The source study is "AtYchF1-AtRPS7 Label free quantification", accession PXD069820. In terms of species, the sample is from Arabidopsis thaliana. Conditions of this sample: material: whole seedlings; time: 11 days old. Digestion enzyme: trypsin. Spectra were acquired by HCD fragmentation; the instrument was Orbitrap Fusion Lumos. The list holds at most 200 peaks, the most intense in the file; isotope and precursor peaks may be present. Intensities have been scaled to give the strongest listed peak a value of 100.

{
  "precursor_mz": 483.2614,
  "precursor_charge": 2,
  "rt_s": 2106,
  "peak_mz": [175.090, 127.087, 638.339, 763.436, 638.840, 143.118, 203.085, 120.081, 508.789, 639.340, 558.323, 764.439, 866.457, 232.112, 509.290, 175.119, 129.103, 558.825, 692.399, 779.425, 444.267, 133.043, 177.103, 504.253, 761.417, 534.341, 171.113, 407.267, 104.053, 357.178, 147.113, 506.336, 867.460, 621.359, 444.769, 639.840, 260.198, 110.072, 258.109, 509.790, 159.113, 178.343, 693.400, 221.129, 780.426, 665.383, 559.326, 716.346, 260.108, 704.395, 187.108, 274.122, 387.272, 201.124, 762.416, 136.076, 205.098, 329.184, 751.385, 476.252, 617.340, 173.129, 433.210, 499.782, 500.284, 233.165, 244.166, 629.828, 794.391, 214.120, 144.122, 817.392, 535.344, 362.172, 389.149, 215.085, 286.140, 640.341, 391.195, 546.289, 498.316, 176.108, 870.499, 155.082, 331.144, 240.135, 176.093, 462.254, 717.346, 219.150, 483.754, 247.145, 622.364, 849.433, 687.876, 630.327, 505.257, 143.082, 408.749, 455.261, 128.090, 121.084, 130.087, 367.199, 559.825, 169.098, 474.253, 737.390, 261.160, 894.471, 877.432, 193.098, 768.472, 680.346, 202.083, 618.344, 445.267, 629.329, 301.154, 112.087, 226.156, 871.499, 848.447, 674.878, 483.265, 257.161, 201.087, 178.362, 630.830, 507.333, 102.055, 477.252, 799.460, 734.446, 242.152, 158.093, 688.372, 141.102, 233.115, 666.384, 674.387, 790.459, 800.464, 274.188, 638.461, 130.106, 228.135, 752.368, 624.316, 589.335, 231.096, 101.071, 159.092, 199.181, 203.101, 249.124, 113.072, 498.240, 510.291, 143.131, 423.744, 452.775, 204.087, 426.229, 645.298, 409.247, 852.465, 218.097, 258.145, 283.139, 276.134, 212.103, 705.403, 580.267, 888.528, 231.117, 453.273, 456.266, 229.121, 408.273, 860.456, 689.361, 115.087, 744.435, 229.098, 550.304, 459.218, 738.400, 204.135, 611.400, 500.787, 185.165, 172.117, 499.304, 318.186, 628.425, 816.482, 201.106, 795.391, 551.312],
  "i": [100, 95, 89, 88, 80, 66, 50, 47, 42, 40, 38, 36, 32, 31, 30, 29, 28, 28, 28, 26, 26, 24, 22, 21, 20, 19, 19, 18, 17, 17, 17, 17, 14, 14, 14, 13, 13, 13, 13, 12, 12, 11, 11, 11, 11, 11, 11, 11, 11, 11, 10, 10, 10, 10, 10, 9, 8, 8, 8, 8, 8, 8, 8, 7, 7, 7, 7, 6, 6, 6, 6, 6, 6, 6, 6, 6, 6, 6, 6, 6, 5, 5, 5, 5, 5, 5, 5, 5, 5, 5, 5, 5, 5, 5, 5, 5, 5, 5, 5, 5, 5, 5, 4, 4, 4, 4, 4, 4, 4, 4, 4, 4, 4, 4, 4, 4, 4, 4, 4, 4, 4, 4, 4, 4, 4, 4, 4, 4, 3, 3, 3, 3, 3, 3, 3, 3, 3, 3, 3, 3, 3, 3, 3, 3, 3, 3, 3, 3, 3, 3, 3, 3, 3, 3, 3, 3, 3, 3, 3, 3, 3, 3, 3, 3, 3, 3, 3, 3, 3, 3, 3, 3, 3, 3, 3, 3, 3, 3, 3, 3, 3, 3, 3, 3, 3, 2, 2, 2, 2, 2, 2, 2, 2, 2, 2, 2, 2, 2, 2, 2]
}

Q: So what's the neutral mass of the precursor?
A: 964.508 Da, found by subtracting 1.00728 from the m/z and multiplying the difference by 2.

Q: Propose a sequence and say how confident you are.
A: AMAADVFIK (99%)

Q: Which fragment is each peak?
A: 147.11 (y1), 260.20 (y2), 407.27 (y3), 506.34 (y4), 621.36 (y5), 692.40 (y6), 763.44 (y7), 894.47 (y8), 203.09 (b2), 274.12 (b3), 129.10 (y1-H2O), 130.09 (y1-NH3), 674.39 (y6-H2O), 175.09 (a2), 474.25 (parent-H2O^2), 258.11 (internal AAD), 286.14 (internal ADV), 357.18 (internal AADV), 362.17 (internal DVF), 389.15 (internal MAAD), 433.21 (internal ADVF), 104.05 (Imm-M), 120.08 (Imm-F), 121.08 (Imm-F M+1), 130.11 (y1-H2O M+1), 176.09 (a2 M+1), 204.09 (b2 M+1), 408.27 (y3 M+1), 622.36 (y5 M+1), 693.40 (y6 M+1), 764.44 (y7 M+1)

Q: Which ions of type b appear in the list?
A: b2 and b3.

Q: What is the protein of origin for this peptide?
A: Alpha-xylosidase 1 (XYL1, Q9S7Y7), residues 384 to 392 (shared; other genes: 1).

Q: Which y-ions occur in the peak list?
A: y1, y2, y3, y4, y5, y6, y7 and y8.